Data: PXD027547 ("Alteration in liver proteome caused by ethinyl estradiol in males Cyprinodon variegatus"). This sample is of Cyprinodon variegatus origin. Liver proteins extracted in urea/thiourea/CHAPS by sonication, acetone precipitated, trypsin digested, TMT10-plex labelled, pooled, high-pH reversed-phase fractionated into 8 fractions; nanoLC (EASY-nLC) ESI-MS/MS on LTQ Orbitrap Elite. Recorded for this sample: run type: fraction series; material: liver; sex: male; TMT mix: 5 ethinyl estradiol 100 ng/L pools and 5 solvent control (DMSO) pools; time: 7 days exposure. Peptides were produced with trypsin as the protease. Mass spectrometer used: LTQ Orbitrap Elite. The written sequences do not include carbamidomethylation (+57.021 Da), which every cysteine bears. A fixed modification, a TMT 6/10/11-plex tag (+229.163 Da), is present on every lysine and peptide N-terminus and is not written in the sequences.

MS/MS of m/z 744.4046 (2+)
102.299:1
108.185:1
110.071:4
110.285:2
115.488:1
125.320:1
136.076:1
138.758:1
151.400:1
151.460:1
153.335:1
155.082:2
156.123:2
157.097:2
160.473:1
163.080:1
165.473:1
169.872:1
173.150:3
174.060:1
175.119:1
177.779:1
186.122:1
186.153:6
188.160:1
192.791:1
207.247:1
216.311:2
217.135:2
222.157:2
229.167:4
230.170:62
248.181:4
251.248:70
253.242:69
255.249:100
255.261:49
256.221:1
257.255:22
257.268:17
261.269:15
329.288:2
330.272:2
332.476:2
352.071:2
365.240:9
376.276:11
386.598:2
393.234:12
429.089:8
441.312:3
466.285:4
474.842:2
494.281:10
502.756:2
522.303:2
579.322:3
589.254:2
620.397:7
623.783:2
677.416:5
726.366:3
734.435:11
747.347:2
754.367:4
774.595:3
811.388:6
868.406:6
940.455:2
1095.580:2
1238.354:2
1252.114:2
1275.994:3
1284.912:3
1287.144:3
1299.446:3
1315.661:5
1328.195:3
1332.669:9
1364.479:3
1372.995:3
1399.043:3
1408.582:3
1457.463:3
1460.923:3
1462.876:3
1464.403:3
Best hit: YTMEGGPFK (confidence 0.90)
Modified residues: only the fixed ones; Molecular formula: C63[13C]8H108N12[15N]2O18S; Matched intensity: 24%; Backbone bonds with an ion: 6 of 8; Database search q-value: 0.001; Measured neutral mass: 1486.795 Da
Matched peaks:
* 230.17 = tag ion
* 393.23 = b1
* 734.44 = y5
* 376.28 = y1
* 494.28 = b2
* 365.24 = a1
* 620.40 = y3
* 868.41 = b6
* 811.39 = b5
* 677.42 = y4
* 754.37 = b4
* 466.29 = a2
* 726.37 = a4
* 1095.58 = y8
* 136.08 = imm(Y)